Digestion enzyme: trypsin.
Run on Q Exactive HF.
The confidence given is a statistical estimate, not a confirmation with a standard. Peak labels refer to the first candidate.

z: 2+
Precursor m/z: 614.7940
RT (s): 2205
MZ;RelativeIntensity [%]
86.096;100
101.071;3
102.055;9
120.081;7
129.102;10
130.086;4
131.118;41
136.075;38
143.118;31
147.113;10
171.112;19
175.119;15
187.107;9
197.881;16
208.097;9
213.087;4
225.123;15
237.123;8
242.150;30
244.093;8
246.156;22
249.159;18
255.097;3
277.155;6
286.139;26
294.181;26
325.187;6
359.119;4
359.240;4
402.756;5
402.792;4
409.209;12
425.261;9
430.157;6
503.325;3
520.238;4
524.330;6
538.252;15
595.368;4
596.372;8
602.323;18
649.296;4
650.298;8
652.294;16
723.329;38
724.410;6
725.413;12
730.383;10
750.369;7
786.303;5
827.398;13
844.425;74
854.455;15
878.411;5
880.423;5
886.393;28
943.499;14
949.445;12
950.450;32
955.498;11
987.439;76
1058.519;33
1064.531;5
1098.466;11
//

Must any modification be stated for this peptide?
Modifications to report: none.

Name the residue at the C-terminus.
Lysine (K).

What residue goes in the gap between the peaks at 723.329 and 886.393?
The spacing comes out at 163.064. That corresponds to tyrosine (Y), residue mass 163.063.

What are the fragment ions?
{"y(1) +K": 147.113, "y(2) +F": 294.181, "y(3) +D": 409.209, "y(4) +E": 538.252, "y(5) +N": 652.294, "y(6) +A": 723.329, "y(7) +Y": 886.393, "y(8) +T": 987.439, "b(2) +LQ": 242.150, "y(1)-H2O": 129.102, "y(1)-NH3": 130.086, "y(2)-NH3": 277.155, "y(4)-H2O": 520.238, "y(9)-NH3": 1098.466, "b(2)-NH3": 225.123, "b(3)-H2O": 325.187, "int NE": 244.093, "int NED": 359.119, "int ANED": 430.157, "imm. L/I": 86.096, "imm. Q": 101.071, "imm. E": 102.055, "imm. F": 120.081, "imm. Y": 136.075}

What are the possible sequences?
LQTYANEDFK (0.99)
Probably mixed in: GLDVNQNEIAR [z=2] - b(2) 171.112, y(1) 175.119, y(2) 246.156, b(3) 286.139, y(3) 359.240, y(5) 602.323, y(6) 730.383, y(7) 844.425, y(8) 943.499, y(9) 1058.519